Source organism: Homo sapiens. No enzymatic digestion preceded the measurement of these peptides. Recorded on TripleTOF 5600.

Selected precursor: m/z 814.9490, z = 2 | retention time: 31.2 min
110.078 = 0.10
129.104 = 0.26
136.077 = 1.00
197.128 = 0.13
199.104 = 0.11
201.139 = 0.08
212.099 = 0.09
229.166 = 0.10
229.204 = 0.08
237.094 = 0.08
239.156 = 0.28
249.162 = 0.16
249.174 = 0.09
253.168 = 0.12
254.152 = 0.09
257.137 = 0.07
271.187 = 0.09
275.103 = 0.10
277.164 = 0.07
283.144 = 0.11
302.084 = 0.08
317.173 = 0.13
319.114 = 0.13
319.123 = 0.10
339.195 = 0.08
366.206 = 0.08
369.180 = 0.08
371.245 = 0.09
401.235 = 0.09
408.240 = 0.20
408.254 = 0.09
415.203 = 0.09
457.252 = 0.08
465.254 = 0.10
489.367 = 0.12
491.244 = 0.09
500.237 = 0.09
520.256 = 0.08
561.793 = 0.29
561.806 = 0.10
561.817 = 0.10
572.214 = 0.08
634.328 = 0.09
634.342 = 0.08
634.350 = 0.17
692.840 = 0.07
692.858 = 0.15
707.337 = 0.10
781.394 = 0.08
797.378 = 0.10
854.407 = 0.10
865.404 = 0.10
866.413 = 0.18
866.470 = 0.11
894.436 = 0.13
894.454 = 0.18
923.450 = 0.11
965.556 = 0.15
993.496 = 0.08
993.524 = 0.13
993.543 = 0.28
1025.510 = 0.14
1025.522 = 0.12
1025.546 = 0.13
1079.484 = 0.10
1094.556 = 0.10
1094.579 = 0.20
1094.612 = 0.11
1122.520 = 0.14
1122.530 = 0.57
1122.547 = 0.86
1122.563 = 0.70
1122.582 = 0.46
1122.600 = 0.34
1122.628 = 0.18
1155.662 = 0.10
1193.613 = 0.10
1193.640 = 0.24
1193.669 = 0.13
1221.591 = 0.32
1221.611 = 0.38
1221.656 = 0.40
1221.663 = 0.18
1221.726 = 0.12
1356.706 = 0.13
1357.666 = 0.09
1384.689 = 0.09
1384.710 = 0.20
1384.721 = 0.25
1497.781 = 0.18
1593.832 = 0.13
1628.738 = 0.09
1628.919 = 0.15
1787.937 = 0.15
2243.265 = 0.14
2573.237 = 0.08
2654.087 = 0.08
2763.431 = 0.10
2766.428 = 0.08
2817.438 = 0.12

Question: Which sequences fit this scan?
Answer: PPGRPEPYVEVYLI
Reliability: 99%

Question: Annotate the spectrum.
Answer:
y3	408.254
y10	1221.656
b4	408.240
b6	634.328
b7 2+	366.206
b8	894.454
b9	993.524
b10	1122.563
b10 2+	561.793
b11	1221.611
b12	1384.689
b12 2+	692.840
b13	1497.781
a8	866.470
a10	1094.579
a11	1193.640
a12	1356.706
int. PGRPEP	634.342
imm Y	136.077

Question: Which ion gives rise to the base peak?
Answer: The ion imm Y gives the peak at m/z 136.077; it corresponds to the immonium ion of tyrosine.

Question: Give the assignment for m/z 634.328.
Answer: The signal at m/z 634.328 corresponds to b6, namely the first 6 residues (PPGRPE), charge 1+.

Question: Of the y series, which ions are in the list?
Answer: y3 and y10.

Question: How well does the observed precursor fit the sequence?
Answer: The m/z should be 814.9378 in theory, so the error is +13.8 ppm.